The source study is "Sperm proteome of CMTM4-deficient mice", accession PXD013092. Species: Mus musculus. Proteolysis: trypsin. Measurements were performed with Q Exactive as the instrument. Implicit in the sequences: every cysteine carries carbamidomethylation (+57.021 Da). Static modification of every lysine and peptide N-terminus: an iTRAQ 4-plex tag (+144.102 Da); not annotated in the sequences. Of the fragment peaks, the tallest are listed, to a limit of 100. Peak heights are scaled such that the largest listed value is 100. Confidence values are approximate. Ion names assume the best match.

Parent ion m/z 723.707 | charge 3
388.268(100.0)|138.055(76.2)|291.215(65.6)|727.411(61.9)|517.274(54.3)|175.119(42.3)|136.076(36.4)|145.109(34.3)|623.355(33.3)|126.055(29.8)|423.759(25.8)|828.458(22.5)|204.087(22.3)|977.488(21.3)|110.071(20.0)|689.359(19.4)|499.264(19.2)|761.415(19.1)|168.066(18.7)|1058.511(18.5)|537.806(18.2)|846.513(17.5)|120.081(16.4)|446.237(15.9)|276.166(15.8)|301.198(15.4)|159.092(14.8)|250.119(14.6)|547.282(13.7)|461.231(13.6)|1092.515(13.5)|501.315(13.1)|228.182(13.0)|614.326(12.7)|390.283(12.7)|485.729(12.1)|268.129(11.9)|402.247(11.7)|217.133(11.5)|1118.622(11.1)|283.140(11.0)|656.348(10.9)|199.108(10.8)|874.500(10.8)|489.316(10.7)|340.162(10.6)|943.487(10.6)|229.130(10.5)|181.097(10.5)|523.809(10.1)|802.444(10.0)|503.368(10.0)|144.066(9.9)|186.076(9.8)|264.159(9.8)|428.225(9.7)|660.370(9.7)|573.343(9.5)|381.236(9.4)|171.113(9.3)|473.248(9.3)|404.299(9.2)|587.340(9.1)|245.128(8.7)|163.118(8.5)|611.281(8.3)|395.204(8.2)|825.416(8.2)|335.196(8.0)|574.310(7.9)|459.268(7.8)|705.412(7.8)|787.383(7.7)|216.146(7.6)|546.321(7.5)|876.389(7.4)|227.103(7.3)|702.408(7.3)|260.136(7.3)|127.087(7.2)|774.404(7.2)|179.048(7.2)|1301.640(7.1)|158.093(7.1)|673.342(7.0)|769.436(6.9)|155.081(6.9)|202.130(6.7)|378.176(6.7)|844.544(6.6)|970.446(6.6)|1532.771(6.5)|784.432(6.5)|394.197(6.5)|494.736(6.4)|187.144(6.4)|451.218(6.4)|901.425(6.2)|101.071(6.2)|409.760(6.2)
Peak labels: 175.119 -> y1, 402.247 -> y3, 501.315 -> y4, 828.458 -> y7, 943.487 -> y8, 1058.511 -> y9, 977.488 -> y18++, 216.146 -> b1, 446.237 -> b3, 517.274 -> b4, 614.326 -> b5, 727.411 -> b6, 158.093 -> y1-NH3, 428.225 -> b3-H2O, 499.264 -> b4-H2O, 145.109 -> whole tag
Leading candidate: AETAPLPTSVDDTPEVLNR
Probability correct: 99%
Molecular formula: C90[13C]3H153N24[15N]O34 | Calculated mass: 2168.1083 Da | Explained intensity: 24% | From protein: Phosphatidate cytidylyltransferase 2 (Cds2, Q99L43) | Residues the ladder does not order: E2-T3, P7-V10, T13-E15, L17-N18